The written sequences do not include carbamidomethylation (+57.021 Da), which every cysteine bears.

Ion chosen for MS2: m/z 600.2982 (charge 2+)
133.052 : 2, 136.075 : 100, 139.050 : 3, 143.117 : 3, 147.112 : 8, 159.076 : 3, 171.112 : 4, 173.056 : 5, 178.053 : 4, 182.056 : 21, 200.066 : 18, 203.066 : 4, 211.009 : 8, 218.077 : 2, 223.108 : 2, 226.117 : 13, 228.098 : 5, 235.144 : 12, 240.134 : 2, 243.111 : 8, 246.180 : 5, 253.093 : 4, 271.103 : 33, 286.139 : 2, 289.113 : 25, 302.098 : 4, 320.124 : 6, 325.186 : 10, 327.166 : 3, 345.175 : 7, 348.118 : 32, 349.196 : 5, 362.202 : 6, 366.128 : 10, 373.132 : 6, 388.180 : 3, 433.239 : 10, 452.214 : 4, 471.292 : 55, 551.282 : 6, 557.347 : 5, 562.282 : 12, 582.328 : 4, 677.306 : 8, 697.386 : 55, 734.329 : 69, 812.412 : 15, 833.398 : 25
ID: [Carbamyl]-SSAVDPEPQVK
How sure: 90%
Close rivals: nothing close
Molecular formula: C50H82N14O20
Intensity explained: 38%
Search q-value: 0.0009
Source protein: Heterochromatin protein 1-binding protein 3 (HP1BP3, Q5SSJ5)
Residues: 248-258
Species: Homo sapiens
Measured neutral mass: 1198.582 Da
Residues whose order the peaks leave open: S1-S2, P6-E7, P8-Q9
Assignments:
- 147.112: y1
- 200.066: b2-H2O
- 218.077: b2
- 246.180: y2
- 271.103: b3-H2O
- 286.139: internal AVD
- 289.113: b3
- 325.186: internal PQV
- 349.196: y6++
- 388.180: b4
- 452.214: internal PEPQ
- 471.292: y4
- 551.282: internal PEPQV
- 582.328: y5-H2O
- 697.386: y6
- 812.412: y7

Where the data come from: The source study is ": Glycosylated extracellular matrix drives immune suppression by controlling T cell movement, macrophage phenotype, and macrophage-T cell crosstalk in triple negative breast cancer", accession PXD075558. Species sampled: Homo sapiens. The digesting enzyme was trypsin. Acquired on Q Exactive.